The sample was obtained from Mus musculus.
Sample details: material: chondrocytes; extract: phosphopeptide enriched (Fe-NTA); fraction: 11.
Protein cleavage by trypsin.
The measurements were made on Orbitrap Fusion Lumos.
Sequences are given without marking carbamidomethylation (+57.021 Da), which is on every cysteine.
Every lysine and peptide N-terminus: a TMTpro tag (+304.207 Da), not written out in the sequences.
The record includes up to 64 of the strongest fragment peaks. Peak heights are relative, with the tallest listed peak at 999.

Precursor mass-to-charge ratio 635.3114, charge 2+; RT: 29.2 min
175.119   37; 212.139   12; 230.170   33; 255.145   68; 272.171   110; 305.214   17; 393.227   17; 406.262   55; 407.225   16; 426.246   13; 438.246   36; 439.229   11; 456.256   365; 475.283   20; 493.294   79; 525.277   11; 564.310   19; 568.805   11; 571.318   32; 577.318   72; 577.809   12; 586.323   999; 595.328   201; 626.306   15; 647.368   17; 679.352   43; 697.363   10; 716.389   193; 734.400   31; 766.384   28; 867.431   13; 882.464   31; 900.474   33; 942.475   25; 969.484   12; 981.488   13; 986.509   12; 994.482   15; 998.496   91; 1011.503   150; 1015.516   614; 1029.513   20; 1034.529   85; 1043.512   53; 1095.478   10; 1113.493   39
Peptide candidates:
#1 TSPGS(ph)PSPR | 98%
Modifications: phosphorylation on S5
Precursor mass error: -0.3 ppm
Bond coverage: 6 of 8
Taxon: Mus musculus
Neutral mass: 1268.608 Da
Assignments:
ion	m/z
precursor-H3PO4^2	586.323
y4	456.256
b5-H3PO4	716.389
y2	272.171
b2	493.294
y2-NH3	255.145
b1	406.262
y7-H3PO4	679.352
y1	175.119
y4-H2O	438.246
b7-H3PO4	900.474
y8-H3PO4	766.384
b2-H2O	475.283
cleaved tag	305.214
b4	647.368
precursor-H2O^2	626.306
y4-NH3	439.229
y5-H3PO4	525.277